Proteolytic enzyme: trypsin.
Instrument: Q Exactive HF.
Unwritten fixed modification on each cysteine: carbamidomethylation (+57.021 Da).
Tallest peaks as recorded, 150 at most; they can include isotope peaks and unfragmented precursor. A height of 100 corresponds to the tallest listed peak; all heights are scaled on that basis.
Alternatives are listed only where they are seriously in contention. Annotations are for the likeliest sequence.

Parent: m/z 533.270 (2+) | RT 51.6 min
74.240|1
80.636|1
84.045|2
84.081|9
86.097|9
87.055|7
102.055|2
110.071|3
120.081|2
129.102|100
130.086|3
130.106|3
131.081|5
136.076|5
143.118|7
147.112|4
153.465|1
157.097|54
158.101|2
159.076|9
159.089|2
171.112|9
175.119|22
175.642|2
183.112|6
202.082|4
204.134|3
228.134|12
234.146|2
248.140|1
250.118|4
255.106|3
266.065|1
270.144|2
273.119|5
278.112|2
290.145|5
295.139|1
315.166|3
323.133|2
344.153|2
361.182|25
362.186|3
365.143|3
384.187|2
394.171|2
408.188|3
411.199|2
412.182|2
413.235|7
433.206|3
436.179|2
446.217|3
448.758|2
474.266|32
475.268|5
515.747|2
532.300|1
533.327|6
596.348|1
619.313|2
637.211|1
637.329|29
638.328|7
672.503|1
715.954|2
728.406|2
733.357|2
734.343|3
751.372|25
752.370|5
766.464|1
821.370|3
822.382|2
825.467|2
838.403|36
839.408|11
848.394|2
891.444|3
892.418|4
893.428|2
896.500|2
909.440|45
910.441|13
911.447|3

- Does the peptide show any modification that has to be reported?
  Negative.

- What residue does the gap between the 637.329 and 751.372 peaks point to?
  Spacing 114.043 -> asparagine (N), residue mass 114.043.

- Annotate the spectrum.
  175.119 -> y1 +R, 290.145 -> y2 +D, 361.182 -> y3 +A, 474.266 -> y4 +L, 637.329 -> y5 +Y, 751.372 -> y6 +N, 838.403 -> y7 +S, 909.440 -> y8 +A, 157.097 -> b2 +GV, 228.134 -> b3 +A, 315.166 -> b4 +S, 273.119 -> y2-NH3, 344.153 -> y3-NH3, 619.313 -> y5-H2O, 733.357 -> y6-H2O, 734.343 -> y6-NH3, 821.370 -> y7-NH3, 892.418 -> y8-NH3, 446.217 -> y8-H2O^2, 411.199 -> b5-H2O, 412.182 -> b5-NH3, 129.102 -> a2, 131.081 -> internal AS-CO, 143.118 -> internal VA-CO, 159.076 -> internal AS, 171.112 -> internal VA, 202.082 -> internal SN, 250.118 -> internal NY-CO, 278.112 -> internal NY, 365.143 -> internal SNY, 436.179 -> internal ASNY, 86.097 -> imm L/I, 87.055 -> imm N, 136.076 -> imm Y, 130.106 -> a2 M+1, 158.101 -> b2 M+1, 362.186 -> y3 M+1, 475.268 -> y4 M+1, 638.328 -> y5 M+1, 752.370 -> y6 M+1, 839.408 -> y7 M+1, 893.428 -> y8-NH3 M+1, 910.441 -> y8 M+1, 911.447 -> y8 M+2

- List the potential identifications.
  - GVASNYLADR - confident, 99%

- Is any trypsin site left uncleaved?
  None were missed.